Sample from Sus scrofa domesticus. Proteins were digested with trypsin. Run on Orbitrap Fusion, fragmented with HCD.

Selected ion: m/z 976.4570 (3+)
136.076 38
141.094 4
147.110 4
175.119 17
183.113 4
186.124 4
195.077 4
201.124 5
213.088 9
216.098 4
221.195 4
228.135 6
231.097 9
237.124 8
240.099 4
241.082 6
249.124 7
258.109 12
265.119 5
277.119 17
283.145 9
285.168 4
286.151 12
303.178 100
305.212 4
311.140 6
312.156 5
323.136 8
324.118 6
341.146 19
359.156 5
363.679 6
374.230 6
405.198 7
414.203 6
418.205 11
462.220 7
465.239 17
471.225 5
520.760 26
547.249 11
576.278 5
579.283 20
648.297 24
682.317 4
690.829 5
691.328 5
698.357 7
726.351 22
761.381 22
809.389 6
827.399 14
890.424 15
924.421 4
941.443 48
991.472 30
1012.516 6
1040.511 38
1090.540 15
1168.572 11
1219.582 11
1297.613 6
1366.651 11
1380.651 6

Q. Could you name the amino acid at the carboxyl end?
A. Arginine (R).

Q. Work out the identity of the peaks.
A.
- 136.076: Imm-Y
- 175.119: y1
- 183.113: int(VT-18)
- 201.124: int(VT)
- 213.088: int(ET-18)
- 216.098: int(TN)
- 228.135: int(VQ)
- 231.097: int(ET)
- 237.124: int(TY-28)
- 240.099: int(QE-18)
- 249.124: int(FT)
- 258.109: int(QE)
- 265.119: int(TY)
- 277.119: int(FE)
- 283.145: int(YF-28)
- 285.168: y2-18
- 286.151: y2-17
- 303.178: y2
- 305.212: cleaved tag
- 311.140: int(YF)
- 341.146: int(QET-18)
- 359.156: int(QET)
- 418.205: y3
- 465.239: b1
- 547.249: y4
- 579.283: b2
- 648.297: y5
- 698.357: a3
- 726.351: b3
- 761.381: y6
- 809.389: b4-18
- 827.399: b4
- 890.424: y7
- 924.421: b5-17
- 941.443: b5
- 991.472: y8
- 1012.516: a6
- 1040.511: b6
- 1090.540: y9
- 1168.572: b7
- 1219.582: y10
- 1297.613: b8
- 1366.651: y11
- 1380.651: b9-18

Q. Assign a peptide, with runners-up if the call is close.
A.
1) (itraq8)-C(cam)NFTNVQETYFEVTELTEDQR	99%

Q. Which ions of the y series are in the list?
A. y1, y2, y3, y4, y5, y6, y7, y8, y9, y10 and y11.

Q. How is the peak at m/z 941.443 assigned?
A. That's b5 at m/z 941.443, in other words the first 5 residues (CNFTN), charge 1+.

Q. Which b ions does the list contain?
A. b1, b2, b3, b4, b5, b6, b7 and b8.

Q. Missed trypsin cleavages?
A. No missed sites.